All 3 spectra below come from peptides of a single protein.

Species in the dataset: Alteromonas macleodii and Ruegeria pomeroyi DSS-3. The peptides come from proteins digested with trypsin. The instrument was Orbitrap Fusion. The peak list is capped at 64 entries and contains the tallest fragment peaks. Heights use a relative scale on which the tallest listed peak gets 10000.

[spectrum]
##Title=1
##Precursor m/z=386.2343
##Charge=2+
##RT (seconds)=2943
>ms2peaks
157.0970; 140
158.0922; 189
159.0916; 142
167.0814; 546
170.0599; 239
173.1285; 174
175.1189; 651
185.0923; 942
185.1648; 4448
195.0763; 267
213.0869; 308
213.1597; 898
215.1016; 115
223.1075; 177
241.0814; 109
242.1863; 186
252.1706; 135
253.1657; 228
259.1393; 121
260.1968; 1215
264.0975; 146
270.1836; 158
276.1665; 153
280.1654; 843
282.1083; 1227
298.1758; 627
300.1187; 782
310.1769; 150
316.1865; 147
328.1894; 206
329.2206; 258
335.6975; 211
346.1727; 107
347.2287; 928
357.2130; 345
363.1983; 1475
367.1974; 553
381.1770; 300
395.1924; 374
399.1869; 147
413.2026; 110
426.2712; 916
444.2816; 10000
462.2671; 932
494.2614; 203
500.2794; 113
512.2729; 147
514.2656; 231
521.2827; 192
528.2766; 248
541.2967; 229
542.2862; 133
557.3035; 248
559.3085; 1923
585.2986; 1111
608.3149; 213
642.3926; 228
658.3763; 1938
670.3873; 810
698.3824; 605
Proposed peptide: IVDPSIK
Chance of being right: 99%
Also possible: none in contention
What each peak is: 444.2816 y(4) | 185.1648 a(2) | 658.3763 y(6) | 559.3085 y(5) | 282.1083 int(DPS-H2O) | 260.1968 y(2) | 185.0923 int(PS) | 347.2287 y(3) | 426.2712 y(4)-H2O | 213.1597 b(2) | 280.1654 int(PSI-H2O) | 300.1187 int(DPS) | 298.1758 int(PSI) | 167.0814 int(PS-H2O) | 213.0869 int(DP) | 329.2206 y(3)-H2O | 541.2967 y(5)-H2O | 328.1894 b(3) | 494.2614 b(5)-H2O | 242.1863 y(2)-H2O | 310.1769 b(3)-H2O | 512.2729 b(5) | 399.1869 int(VDPS) | 157.0970 int(PS-CO) | 542.2862 y(5)-NH3 | 215.1016 int(VD) | 413.2026 int(DPSI)

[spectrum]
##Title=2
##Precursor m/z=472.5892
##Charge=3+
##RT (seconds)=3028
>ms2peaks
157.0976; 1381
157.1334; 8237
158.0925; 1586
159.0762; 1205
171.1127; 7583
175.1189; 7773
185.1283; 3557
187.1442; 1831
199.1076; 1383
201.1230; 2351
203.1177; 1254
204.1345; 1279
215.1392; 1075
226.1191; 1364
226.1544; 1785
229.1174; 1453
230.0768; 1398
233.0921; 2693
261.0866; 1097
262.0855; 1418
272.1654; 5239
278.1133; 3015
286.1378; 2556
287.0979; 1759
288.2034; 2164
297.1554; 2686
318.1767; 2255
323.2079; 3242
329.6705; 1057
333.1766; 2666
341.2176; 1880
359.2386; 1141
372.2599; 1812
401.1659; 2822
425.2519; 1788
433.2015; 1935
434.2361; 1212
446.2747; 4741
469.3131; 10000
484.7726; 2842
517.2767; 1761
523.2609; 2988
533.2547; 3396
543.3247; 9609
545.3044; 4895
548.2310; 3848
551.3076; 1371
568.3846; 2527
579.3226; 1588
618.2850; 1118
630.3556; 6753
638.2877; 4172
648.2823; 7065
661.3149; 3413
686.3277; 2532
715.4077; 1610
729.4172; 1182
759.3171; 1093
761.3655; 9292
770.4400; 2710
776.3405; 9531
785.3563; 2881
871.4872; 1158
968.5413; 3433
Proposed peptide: AVYNPTSDVPPKK
Chance of being right: 99%
Also possible: none in contention
What each peak is: 469.3131 y(4) | 171.1127 b(2) | 968.5413 y(9) | 484.7726 y(9)(2+) | 770.4400 y(7) | 568.3846 y(5) | 372.2599 y(3) | 871.4872 y(8)
Looks chimeric with: TC(+57.02)KPGAAVSPSALR, charge 3, m/z 472.25; its peaks: 175.1189 y(1) | 262.0855 b(2) | 288.2034 y(2) | 359.2386 y(3) | 446.2747 y(4) | 543.3247 y(5) | 630.3556 y(6) | 686.3277 b(7)

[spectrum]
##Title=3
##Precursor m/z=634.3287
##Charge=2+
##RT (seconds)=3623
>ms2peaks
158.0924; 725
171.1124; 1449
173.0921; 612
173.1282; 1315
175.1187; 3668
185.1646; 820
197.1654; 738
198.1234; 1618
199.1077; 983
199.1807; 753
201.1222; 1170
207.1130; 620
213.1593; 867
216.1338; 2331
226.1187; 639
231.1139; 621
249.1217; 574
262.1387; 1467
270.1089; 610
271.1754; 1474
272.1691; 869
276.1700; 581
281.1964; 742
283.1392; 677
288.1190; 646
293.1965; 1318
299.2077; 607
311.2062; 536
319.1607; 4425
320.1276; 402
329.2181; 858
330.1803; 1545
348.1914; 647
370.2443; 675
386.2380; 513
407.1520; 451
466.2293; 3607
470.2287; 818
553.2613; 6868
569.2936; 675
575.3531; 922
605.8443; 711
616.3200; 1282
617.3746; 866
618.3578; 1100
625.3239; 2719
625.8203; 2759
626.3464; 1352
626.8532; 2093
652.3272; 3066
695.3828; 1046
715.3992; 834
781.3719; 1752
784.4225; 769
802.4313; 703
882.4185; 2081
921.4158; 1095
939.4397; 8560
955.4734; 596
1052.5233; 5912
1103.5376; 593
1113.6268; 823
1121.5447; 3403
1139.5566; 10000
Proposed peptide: KSLGTEVSFGDK
Chance of being right: 99%
Also possible: none in contention
What each peak is: 1139.5566 y(11) | 939.4397 y(9) | 553.2613 y(5) | 1052.5233 y(10) | 319.1607 y(3) | 466.2293 y(4) | 1121.5447 b(11) | 652.3272 y(6) | 625.8203 prec-NH3(2+) | 625.3239 prec-H2O(2+) | 216.1338 b(2) | 882.4185 y(8) | 781.3719 y(7) | 198.1234 b(2)-H2O | 262.1387 y(2) | 171.1124 int(LG) | 173.1282 int(SL-CO) | 201.1222 int(SL) | 199.1077 b(2)-NH3 | 329.2181 b(3) | 715.3992 b(7) | 470.2287 y(9)(2+) | 784.4225 b(8)-H2O | 802.4313 b(8) | 288.1190 int(GTE) | 270.1089 int(GTE-H2O) | 1103.5376 b(11)-H2O | 311.2062 b(3)-H2O | 386.2380 b(4) | 407.1520 int(SFGD)

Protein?
Aspartate-semialdehyde dehydrogenase (asd, Q5LM52, Ruegeria pomeroyi).

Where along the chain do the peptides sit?
KSLGTEVSFGDK (39-50), AVYNPTSDVPPKK (176-188), IVDPSIK (223-229).

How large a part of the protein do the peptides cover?
32 of 340 residues (9%).